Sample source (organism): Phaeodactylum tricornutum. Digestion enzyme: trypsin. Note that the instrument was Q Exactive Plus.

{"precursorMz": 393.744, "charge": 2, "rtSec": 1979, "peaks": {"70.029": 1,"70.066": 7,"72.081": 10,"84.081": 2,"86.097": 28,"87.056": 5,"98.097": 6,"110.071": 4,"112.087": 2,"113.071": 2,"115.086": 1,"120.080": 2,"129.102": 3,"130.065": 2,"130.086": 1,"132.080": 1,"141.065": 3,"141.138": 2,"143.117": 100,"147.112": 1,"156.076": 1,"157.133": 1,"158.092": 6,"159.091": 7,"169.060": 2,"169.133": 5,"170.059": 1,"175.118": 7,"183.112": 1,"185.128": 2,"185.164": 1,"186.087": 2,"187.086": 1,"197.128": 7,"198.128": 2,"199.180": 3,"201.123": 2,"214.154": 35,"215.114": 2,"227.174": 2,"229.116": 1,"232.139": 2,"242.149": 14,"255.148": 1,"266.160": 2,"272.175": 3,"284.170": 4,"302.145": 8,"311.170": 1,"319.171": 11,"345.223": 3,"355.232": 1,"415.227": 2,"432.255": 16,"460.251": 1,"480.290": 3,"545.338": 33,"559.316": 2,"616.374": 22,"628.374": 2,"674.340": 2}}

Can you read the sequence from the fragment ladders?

The precursor is at m/z 393.744, its charge is 2+, and its neutral mass is 785.473 Da.

Reading from the C-terminal end, the y series starts at water plus a proton (19.018):
y1 175.118: +156.100 = R
y2 232.139: +57.021 = G
y3 319.171: +87.032 = S
y4 432.255: +113.084 = L/I
y5 545.338: +113.083 = L/I
y6 616.374: +71.036 = A
Spacing between the final y ion and MH+: 170.11 = possibly A + V, or G + L/I (order not shown)

b series, N-terminal end first, starting from the mass of a proton (1.007):
b? 242.149: +241.142 = possibly L/I + Q (order not shown)
b? 355.232: +113.083 = L/I

What the steps support is <gap 170.11>ALLSGR; they leave the rest open. Read L as L or I.

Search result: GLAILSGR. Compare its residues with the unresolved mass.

Gap 170.11 -> GL (170.106)
The peptide's calculated mass is 785.476 Da.

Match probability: 99%
Peak assignments:
- imm L/I, 86.097
- imm R-NH3, 112.087
- a2, 143.117
- int(LA-CO), 157.133
- y1-NH3, 158.092
- y1, 175.118
- int(LS-H2O), 183.112
- int(LA), 185.128
- int(IL-CO), 199.180
- int(LS), 201.123
- a3, 214.154
- y2-NH3, 215.114
- int(IL), 227.174
- y2, 232.139
- b3, 242.149
- y3-NH3, 302.145
- y3, 319.171
- b4, 355.232
- y4-NH3, 415.227
- y4, 432.255
- y5, 545.338
- y6, 616.374